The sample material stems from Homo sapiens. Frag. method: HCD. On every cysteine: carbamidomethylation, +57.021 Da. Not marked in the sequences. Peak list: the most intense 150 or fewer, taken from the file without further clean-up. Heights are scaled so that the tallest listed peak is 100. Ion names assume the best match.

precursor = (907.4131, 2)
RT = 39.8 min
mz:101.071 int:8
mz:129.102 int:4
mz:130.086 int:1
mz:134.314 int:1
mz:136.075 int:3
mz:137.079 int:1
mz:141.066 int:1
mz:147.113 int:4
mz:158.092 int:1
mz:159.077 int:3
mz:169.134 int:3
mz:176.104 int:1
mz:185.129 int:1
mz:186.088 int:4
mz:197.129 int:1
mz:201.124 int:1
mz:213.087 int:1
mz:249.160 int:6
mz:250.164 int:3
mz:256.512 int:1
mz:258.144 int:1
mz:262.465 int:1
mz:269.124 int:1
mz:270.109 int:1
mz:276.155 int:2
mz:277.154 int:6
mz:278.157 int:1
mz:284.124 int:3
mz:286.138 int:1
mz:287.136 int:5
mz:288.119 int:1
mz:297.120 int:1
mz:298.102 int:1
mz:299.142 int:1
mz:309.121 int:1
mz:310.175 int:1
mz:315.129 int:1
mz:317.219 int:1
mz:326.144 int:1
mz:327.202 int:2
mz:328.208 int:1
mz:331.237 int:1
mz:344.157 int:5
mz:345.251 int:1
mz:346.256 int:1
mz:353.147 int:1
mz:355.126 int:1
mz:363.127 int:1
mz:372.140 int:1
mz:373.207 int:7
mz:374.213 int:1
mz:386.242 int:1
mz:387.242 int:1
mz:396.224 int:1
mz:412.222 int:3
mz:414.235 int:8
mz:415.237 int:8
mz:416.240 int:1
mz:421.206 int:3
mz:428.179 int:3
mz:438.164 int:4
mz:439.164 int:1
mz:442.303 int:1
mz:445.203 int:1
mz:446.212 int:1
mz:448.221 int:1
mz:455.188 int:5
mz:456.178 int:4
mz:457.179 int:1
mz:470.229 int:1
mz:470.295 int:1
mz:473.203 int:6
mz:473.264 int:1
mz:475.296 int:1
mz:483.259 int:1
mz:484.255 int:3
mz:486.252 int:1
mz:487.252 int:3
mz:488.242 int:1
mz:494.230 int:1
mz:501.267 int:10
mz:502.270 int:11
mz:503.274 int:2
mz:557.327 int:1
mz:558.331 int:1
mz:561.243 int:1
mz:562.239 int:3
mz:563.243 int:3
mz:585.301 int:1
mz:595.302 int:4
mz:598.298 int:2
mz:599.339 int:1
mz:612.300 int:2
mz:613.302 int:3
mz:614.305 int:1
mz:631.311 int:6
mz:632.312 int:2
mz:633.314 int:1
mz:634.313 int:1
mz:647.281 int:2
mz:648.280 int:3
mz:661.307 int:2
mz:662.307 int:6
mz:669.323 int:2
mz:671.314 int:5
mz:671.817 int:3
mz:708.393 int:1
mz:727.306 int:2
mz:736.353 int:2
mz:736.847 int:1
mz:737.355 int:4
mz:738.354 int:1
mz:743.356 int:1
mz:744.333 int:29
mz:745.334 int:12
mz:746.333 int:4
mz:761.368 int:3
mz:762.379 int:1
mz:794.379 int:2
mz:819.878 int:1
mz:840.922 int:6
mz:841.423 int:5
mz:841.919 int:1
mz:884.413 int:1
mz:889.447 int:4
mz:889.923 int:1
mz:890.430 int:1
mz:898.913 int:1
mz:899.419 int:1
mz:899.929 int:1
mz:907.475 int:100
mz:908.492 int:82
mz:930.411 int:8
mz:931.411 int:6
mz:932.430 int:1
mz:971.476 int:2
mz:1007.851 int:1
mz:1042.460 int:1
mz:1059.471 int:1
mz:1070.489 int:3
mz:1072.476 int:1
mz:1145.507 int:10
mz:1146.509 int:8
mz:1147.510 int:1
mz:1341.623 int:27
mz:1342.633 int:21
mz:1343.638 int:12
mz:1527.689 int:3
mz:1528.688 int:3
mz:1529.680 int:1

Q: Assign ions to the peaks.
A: 744.333: y6, 1341.623: y11, 1342.633: y11 isotope, 1343.638: y11 2nd isotope, 745.334: y6 isotope, 1145.507: y9, 1146.509: y9 isotope, 930.411: y7, 101.071: Imm-Q, 373.207: y3, 473.203: b5, 662.307: y11-H2O 2+, 931.411: y7 isotope, 287.136: b3, 344.157: b4, 455.188: b5-H2O, 671.314: y11 2+, 129.102: y1-H2O, 746.333: y6 2nd isotope, 186.088: GQ internal, 147.113: y1, 456.178: b5-NH3, 1527.689: y13, 1070.489: b10, 671.817: y11 2+ isotope, 487.252: y4, 169.134: PV-CO internal, 159.077: b2, 1528.688: y13 isotope, 412.222: PVSQ internal, 284.124: GEP internal, 727.306: y6-NH3, 669.323: b7, 598.298: PVSQW internal, 276.155: y2, 647.281: y5, 1147.510: y9 2nd isotope, 130.086: y1-NH3, 884.413: b9, 297.120: QGE-H2O internal, 374.213: y3 isotope, 470.229: y4-NH3, 270.109: b3-NH3, 197.129: PV internal, 445.203: a5, 1529.680: y13 2nd isotope, 269.124: b3-H2O, 457.179: b5-NH3 isotope, 315.129: QGE internal, 258.144: y2-H2O, 326.144: b4-H2O, 158.092: GQ-CO internal, 141.066: b2-H2O

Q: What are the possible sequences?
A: TGQGEPVSQWPCNPEK
Confidence: very strong, 99%
Not ruled out: -